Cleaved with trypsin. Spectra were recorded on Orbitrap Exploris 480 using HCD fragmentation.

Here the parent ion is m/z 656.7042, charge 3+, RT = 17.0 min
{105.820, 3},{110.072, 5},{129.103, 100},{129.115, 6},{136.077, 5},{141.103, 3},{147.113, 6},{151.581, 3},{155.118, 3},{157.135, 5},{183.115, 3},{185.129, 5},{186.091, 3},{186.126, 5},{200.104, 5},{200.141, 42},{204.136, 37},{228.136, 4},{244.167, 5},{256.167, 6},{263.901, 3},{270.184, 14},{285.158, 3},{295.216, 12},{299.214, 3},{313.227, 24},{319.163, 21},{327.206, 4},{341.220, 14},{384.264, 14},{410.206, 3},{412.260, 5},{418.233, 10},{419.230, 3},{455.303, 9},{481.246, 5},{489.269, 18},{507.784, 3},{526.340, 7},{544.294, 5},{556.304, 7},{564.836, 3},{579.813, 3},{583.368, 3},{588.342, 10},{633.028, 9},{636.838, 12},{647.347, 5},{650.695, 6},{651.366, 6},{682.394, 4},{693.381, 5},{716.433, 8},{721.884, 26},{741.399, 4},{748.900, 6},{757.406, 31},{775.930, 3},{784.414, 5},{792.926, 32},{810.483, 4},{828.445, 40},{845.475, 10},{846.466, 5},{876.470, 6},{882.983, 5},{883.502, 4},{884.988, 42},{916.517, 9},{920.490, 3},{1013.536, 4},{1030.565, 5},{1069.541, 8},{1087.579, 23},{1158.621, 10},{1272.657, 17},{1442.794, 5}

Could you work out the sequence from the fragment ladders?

The precursor has m/z 656.7042 and charge 3+, which gives a neutral mass of 1967.091 Da.

Starting from water plus a proton (19.018), the y series reads from the C-terminus:
y1 147.113: +128.095 = K
y2 204.136: +57.023 = G
y3 319.163: +115.027 = D
y4 418.233: +99.070 = V
y5 489.269: +71.036 = A
y6 588.342: +99.073 = V
y7 716.433: +128.091 = K
y8 845.475: +129.042 = E
y9 916.517: +71.042 = A
y10 1030.565: +114.048 = N
y11 1087.579: +57.014 = G
y12 1158.621: +71.042 = A
y13 1272.657: +114.036 = N
From: last y ion; to: whole peptide (MH+); difference: 695.44 = residues left unassigned

We read the b series from the N-terminus, starting from a proton (1.007):
b2 200.141: +199.134 = a mass that would fit A + K
b3 313.227: +113.086 = L/I
b4 384.264: +71.037 = A
b5 455.303: +71.039 = A
b6 526.340: +71.037 = A
b7 583.368: +57.028 = G
b9 810.483: +227.115 = a mass that would fit L/I + N, or Q + V

b 583.368 plus y 1272.657 differs from the neutral mass plus two protons by 113.08 = L/I

Reading, N- to C-terminus: [199.134]LAAAGLNAGNAEKVAVDGK (unresolved stretches are given as masses). L stands for leucine or isoleucine, which have the same mass.

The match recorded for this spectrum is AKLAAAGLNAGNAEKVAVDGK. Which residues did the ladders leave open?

199.134 = AK (calculated 199.132)
The whole peptide comes to 1967.080 Da, against 1967.091 measured.

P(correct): 0.99
Peak annotations:
y1+	147.113
y2+	204.136
y3+	319.163
y4+	418.233
y5+	489.269
y6+	588.342
y7+	716.433
y8+	845.475
y9+	916.517
y10+	1030.565
y11+	1087.579
y11++	544.294
y12+	1158.621
y12++	579.813
y13+	1272.657
y13++	636.838
y14++	693.381
y15++	721.884
y16++	757.406
y17++	792.926
y18++	828.445
y19++	884.988
y20+++	633.028
b2+	200.141
b3+	313.227
b4+	384.264
b5+	455.303
b6+	526.340
b7+	583.368
b9+	810.483
b17++	775.930
b19++	882.983
y1-H2O+	129.103
y2-H2O+	186.126
y10-NH3+	1013.536
y16-NH3++	748.900
y17-NH3++	784.414
y19-NH3++	876.470
b2-NH3+	183.115
b3-H2O+	295.216
parent-H2O+++	650.695
int LA-CO	157.135
int LA	185.129
int AAG	200.104
int LN	228.136
int LAA	256.167
int VAV	270.184
int GLN	285.158
int LAAA	327.206